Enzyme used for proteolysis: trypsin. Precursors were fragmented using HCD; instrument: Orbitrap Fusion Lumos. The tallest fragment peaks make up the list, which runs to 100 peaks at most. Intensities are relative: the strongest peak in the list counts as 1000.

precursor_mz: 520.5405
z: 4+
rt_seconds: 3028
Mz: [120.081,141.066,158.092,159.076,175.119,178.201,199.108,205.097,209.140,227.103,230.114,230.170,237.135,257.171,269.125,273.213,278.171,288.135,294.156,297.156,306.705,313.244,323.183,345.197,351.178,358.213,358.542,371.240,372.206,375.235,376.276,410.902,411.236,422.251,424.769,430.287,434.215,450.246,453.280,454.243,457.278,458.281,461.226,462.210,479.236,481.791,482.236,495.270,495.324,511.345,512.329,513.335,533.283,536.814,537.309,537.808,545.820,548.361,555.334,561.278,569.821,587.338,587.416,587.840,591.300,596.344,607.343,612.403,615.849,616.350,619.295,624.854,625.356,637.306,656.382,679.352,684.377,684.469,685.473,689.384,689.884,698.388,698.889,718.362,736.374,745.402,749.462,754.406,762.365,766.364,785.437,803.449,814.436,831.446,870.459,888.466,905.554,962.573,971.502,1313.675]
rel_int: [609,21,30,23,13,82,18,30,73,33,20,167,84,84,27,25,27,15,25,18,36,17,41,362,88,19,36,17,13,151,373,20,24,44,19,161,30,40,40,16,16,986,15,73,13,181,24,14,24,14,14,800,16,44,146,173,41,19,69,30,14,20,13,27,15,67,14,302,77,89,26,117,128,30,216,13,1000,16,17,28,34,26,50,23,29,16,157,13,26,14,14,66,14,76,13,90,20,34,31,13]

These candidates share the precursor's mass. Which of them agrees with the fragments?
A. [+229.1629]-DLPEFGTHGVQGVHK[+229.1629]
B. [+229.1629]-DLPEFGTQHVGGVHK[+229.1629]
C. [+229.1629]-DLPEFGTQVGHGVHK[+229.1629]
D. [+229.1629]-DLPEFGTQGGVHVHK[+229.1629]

D.

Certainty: confident
Labelled peaks: 376.276 [y1]; 513.335 [y2]; 257.171 [y2^2]; 612.403 [y3]; 306.705 [y3^2]; 749.462 [y4]; 375.235 [y4^2]; 424.769 [y5^2]; 905.554 [y6]; 453.280 [y6^2]; 962.573 [y7]; 481.791 [y7^2]; 545.820 [y8^2]; 596.344 [y9^2]; 624.854 [y10^2]; 698.388 [y11^2]; 345.197 [b1]; 458.281 [b2]; 555.334 [b3]; 684.377 [b4]; 831.446 [b5]; 888.466 [b6]; 495.324 [y2-H2O]; 537.309 [y8-NH3^2]; 587.338 [y9-H2O^2]; 615.849 [y10-H2O^2]; 689.384 [y11-H2O^2]; 870.459 [b6-H2O]; 971.502 [b7-H2O]; 430.287 [a2]; 656.382 [a4]; 803.449 [a5]; 141.066 [internal GT-H2O]; 159.076 [internal GT]; 199.108 [internal PE-CO]; 205.097 [internal FG]; 209.140 [internal VH-CO]; 227.103 [internal PE]; 230.114 [internal TQ]; 237.135 [internal VH]; 294.156 [internal GVH]; 351.178 [internal GGVH]; 120.081 [imm. F]; 230.170 [intact tag]; 537.808 [y8-NH3^2 isotope]; 587.840 [y9-H2O^2 isotope]; 616.350 [y10-H2O^2 isotope]; 625.356 [y10^2 isotope]; 689.884 [y11-H2O^2 isotope]